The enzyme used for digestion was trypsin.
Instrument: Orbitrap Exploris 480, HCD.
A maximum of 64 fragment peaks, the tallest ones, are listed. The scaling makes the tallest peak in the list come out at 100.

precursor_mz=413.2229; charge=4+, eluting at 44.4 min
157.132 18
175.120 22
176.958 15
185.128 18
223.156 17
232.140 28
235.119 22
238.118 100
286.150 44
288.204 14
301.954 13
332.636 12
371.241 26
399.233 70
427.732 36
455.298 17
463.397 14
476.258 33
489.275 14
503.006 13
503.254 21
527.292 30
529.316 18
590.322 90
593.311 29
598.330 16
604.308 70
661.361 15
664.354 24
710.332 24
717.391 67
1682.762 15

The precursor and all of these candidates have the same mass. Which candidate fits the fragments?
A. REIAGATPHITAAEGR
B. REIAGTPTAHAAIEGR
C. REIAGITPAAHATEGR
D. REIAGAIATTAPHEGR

A

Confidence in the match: secure, 99%
Matched peaks: int. IA-CO 157.132; y1 175.120; int. IA 185.128; y2 232.140; int. PH 235.119; b2 286.150; a3 371.241; b3 399.233; y8++ 427.732; y9++ 476.258; y5 503.254; b5 527.292; b6 598.330; y6 604.308; y7 717.391